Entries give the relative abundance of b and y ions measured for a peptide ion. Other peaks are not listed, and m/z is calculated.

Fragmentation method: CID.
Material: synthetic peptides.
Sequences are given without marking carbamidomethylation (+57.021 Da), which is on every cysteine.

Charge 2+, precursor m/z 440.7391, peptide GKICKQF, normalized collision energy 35
166.09:629 [y1]
186.12:579 [b2]
291.64:60 [y4++]
294.14:160 [y2]
299.21:310 [b3]
348.18:30 [y5++]
358.20:919 [b6++]
412.23:889 [y6++]
422.24:659 [y3]
459.24:190 [b4]
582.27:619 [y4]
587.33:769 [b5]
695.35:999 [y5]
715.39:440 [b6]

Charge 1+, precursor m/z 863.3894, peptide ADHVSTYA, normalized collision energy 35
324.13:110 [b3]
423.20:210 [b4]
510.23:110 [b5]
540.27:20 [y5]
611.28:260 [b6]
677.33:130 [y6]
774.34:999 [b7]
792.35:10 [y7]

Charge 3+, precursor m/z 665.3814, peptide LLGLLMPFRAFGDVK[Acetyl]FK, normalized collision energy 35
227.18:40 [b2]
284.20:50 [b3]
397.28:60 [b4]
510.36:70 [b5]
563.36:20 [y4]
628.84:10 [y10++]
630.37:20 [b11++]
641.41:70 [b6]
677.37:220 [y11++]
678.38:20 [y5]
735.40:20 [y6]
742.89:350 [y12++]
799.43:430 [y13++]
855.97:50 [y14++]
884.48:999 [y15++]
924.52:20 [b16++]
941.03:40 [y16++]

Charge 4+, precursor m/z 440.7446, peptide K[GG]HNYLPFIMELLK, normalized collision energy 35
147.11:10 [y1]
187.14:20 [y3++]
190.61:20 [b2++]
260.20:30 [y2]
289.82:50 [b6+++]
317.19:270 [y5++]
329.16:20 [b4++]
338.84:50 [b7+++]
373.28:170 [y3]
376.54:50 [b8+++]
380.20:10 [b2]
385.70:170 [b5++]
420.22:90 [b9+++]
434.23:250 [b6++]
494.25:70 [b3]
495.79:40 [y8++]
500.93:50 [b11+++]
502.32:180 [y4]
507.76:999 [b7++]
538.62:60 [b12+++]
564.30:430 [b8++]
629.82:40 [b9++]
633.36:509 [y5]
633.86:170 [y10++]
694.34:50 [b10++]
746.45:100 [y6]
750.89:40 [b11++]
770.39:10 [b5]

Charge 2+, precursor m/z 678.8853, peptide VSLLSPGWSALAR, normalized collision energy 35
246.16:10 [y2]
300.19:60 [b3]
352.20:10 [y6++]
359.24:40 [y3]
380.71:10 [y7++]
413.28:110 [b4]
429.24:40 [y8++]
430.28:50 [y4]
472.75:90 [y9++]
500.31:120 [b5]
517.31:100 [y5]
529.29:20 [y10++]
585.84:150 [y11++]
597.36:30 [b6]
629.35:60 [y12++]
654.38:30 [b7]
703.39:30 [y6]
760.41:50 [y7]
840.46:50 [b8]
857.46:999 [y8]
927.49:30 [b9]
944.49:639 [y9]
998.53:30 [b10]
1057.58:120 [y10]
1111.61:20 [b11]
1170.66:20 [y11]
1182.65:20 [b12]

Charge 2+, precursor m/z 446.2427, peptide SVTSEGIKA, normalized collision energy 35
187.11:270 [b2]
218.15:160 [y2]
288.16:50 [b3]
353.19:70 [y7++]
375.19:10 [b4]
388.26:90 [y4]
401.72:170 [b8++]
504.23:20 [b5]
517.30:30 [y5]
604.33:110 [y6]
674.34:200 [b7]
705.38:999 [y7]
802.43:60 [b8]

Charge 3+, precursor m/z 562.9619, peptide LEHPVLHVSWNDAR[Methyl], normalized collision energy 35
189.13:24 [y1]
243.13:48 [b2]
260.17:361 [y2]
338.16:12 [y5++]
375.20:24 [y3]
380.19:241 [b3]
381.68:48 [y6++]
413.73:313 [b7++]
431.21:48 [y7++]
463.27:253 [b8++]
489.24:84 [y4]
499.74:72 [y8++]
506.78:96 [b9++]
556.29:84 [y9++]
576.31:24 [b5]
599.82:36 [b10++]
605.82:24 [y10++]
654.35:999 [y11++]
656.84:60 [b11++]
675.32:132 [y5]
689.40:60 [b6]
714.36:650 [b12++]
722.88:361 [y12++]
749.88:24 [b13++]
762.35:409 [y6]
787.40:36 [y13++]
826.46:108 [b7]
861.42:120 [y7]
925.53:24 [b8]